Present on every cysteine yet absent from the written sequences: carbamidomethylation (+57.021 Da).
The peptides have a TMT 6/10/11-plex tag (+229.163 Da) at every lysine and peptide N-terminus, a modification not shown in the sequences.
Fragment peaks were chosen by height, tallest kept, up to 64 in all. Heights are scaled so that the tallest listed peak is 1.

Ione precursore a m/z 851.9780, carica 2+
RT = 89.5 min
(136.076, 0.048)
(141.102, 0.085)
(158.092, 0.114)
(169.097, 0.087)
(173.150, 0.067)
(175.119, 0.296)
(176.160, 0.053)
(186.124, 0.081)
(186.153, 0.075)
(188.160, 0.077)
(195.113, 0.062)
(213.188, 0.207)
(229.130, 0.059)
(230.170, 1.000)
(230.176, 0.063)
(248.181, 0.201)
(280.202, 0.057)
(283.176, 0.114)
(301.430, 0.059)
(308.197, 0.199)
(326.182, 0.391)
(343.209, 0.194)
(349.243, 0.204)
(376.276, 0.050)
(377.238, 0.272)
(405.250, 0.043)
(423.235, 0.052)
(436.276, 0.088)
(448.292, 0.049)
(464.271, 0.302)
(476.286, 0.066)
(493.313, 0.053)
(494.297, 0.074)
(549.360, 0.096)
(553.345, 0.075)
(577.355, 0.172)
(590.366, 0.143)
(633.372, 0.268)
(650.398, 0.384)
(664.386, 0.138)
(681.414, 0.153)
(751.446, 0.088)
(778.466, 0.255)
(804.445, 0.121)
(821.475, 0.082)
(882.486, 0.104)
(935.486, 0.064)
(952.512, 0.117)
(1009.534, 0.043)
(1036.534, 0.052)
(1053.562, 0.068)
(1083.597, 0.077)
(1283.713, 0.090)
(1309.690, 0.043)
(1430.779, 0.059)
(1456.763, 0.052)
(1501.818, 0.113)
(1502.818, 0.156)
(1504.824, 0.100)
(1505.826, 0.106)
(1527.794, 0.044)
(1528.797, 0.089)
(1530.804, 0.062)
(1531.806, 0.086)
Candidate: FSLSR(+0.98)MTPPLPAR
Certainty: 0.70
Other contenders: another sequence or form, probability 0.30
Measured neutral mass: 1701.941 Da
Fragment matches:
y1	175.119
y3	343.209
y5	553.345
y6	650.398
y7	751.446
y8	882.486
b1	377.238
b2	464.271
b3	577.355
b4	664.386
b5	821.475
b6	952.512
b7	1053.562
y1-NH3	158.092
y2-NH3	229.130
y3-NH3	326.182
y6-NH3	633.372
y12-NH3	1309.690
b5-NH3	804.445
b6-NH3	935.486
b7-NH3	1036.534
a1	349.243
a2	436.276
a3	549.360
int. PA-CO	141.102
int. PA	169.097
int. PP	195.113
int. PPL	308.197
int. PPLP	405.250
int. PPLPA	476.286
tag ion	230.170

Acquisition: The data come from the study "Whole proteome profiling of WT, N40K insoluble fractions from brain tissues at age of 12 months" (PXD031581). The analysed material came from Mus musculus. Protease for the digest: trypsin. The spectra come from Q Exactive HF, and fragmentation was by HCD.